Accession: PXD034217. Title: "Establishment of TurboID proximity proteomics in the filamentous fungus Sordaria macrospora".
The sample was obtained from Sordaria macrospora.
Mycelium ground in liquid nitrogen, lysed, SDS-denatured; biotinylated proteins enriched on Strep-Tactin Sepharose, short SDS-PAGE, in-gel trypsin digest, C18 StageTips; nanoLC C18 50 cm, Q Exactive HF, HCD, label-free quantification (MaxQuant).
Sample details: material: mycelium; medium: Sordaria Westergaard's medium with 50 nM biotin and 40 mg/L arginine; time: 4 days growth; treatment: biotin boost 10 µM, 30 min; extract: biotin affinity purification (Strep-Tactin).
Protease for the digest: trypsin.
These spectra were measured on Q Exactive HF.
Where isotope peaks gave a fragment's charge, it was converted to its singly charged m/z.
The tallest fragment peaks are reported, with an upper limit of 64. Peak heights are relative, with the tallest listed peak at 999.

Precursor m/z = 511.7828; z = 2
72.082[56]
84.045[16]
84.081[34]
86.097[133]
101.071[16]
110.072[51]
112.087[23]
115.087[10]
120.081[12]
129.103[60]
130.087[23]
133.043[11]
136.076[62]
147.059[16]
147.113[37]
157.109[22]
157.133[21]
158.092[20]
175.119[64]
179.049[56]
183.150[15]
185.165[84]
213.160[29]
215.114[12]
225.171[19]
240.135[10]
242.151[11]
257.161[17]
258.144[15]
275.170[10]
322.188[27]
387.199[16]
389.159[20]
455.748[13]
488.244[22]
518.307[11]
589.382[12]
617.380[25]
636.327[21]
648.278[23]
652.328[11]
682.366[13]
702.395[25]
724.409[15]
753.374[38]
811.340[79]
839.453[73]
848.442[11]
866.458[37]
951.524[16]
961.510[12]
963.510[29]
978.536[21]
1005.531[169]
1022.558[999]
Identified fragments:
175.119	y1 +R
652.328	y5
753.374	y6 +T
866.458	y7 +I
518.307	b4
617.380	b5 +V
848.442	b7 +C[Propionamide]G
157.109	y1-18
158.092	y1-17
215.114	y2-17
389.159	y3-17
589.382	a5
1022.558	p
72.082	imm. V
86.097	imm. L/I
112.087	imm. R-17
120.081	imm. F
Best match: RITFVC[Propionamide]GR
Conf.: moderate
Neutral mass: 1021.551 Da